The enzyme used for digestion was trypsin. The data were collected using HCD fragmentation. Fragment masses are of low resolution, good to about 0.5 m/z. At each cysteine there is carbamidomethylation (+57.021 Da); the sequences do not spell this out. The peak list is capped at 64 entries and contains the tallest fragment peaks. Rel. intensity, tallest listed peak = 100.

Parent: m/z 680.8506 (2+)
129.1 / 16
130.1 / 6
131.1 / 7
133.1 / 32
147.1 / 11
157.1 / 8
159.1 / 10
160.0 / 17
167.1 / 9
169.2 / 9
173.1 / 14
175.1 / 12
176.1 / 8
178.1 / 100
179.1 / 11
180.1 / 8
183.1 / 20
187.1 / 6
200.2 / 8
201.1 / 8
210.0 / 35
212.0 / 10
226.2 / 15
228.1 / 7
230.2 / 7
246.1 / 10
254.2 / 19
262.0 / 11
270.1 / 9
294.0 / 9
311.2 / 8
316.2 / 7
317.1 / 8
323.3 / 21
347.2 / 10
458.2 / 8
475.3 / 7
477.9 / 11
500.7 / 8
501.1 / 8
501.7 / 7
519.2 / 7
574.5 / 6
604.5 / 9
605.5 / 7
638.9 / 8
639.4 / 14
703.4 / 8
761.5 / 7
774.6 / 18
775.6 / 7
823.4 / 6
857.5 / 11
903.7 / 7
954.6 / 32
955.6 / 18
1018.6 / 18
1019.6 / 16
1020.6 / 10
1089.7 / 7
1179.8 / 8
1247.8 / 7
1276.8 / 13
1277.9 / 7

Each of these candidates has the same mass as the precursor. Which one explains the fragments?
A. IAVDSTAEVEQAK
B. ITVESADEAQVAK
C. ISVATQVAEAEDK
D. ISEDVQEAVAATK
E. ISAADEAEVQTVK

E
The b and y ions that match come to 6 for A, 4 for B, 5 for C, 3 for D and 13 for E.

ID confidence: 99%
Marked peaks: y1-H2O (129.1), y1 (147.1), a2 (173.1), b2-H2O (183.1), y2-H2O (228.1), y2 (246.1), b3-H2O (254.2), y3 (347.2), b5 (458.2), y4 (475.3), y5 (574.5), y6 (703.4), y7 (774.6), y7 13C (775.6), y8 (903.7), y9 (1018.6), y10 (1089.7), y12 (1247.8)